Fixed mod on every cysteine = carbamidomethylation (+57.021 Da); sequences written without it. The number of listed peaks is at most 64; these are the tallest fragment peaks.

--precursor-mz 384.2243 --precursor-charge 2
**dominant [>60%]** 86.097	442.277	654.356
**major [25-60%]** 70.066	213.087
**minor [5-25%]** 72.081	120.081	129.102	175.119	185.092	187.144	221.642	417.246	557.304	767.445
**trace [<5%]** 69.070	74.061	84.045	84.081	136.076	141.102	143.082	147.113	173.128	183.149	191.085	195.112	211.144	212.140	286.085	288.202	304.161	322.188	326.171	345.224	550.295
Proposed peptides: {"IPDPGIR": "99%"}
Molecular formula: C34H58N10O10 | Calculated monoisotopic mass: 766.4337 Da | Residues whose order the peaks leave open: none
Explained peaks:
- 70.066: imm(P)
- 86.097: imm(L/I)
- 175.119: y1
- 183.149: a2
- 185.092: int(PD-CO)
- 211.144: b2
- 213.087: int(PD)
- 221.642: y4²⁺
- 288.202: y2
- 326.171: b3
- 345.224: y3
- 442.277: y4
- 557.304: y5
- 654.356: y6
- 767.445: precursor

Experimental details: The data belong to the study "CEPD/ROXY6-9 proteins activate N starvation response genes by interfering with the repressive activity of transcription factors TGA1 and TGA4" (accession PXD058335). The biological source of the sample is Arabidopsis thaliana. Sample details: strain: Col-0; material: root; treatment: biotin 150 µM, 1 h; extract: streptavidin pull-down of biotinylated proteins. Digested with trypsin. These spectra were measured on Q Exactive HF. These are deconvoluted peaks, so an ion of higher charge, the precursor included, can appear at its 1+ m/z.